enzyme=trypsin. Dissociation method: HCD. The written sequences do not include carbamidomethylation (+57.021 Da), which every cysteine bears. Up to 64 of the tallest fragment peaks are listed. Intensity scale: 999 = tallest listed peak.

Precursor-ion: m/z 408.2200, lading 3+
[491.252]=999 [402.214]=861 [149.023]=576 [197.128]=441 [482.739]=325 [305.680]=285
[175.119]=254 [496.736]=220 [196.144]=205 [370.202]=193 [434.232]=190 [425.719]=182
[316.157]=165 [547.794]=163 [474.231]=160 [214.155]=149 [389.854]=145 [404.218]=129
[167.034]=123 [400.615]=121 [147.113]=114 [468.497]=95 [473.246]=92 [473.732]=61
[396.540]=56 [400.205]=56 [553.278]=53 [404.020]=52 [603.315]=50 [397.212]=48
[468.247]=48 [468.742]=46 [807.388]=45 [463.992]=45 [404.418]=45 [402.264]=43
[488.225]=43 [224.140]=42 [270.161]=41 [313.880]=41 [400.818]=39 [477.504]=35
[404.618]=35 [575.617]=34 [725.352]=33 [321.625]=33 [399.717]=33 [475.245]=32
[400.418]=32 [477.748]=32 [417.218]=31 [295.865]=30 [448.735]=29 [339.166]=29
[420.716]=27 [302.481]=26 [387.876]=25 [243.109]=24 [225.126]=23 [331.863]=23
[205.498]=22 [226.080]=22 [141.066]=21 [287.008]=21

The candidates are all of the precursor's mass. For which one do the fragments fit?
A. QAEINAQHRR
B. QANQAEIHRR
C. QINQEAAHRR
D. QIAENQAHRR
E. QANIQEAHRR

The peptide is QINQEAAHRR (C). Tally of matched b and y ions: 2 for A, 2 for B, 7 for C, 4 for D and 3 for E.

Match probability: 99%
Peaks accounted for:
m/z 175.12: y1
m/z 214.16: a2
m/z 224.14: b2-H2O
m/z 225.13: b2-NH3
m/z 243.11: int. NQ
m/z 270.16: y4²⁺
m/z 305.68: y5²⁺
m/z 339.17: b3-NH3
m/z 370.20: y6²⁺
m/z 402.21: precursor-H2O³⁺
m/z 425.72: y7-NH3²⁺
m/z 434.23: y7²⁺
m/z 482.74: y8-NH3²⁺
m/z 491.25: y8²⁺
m/z 547.79: y9²⁺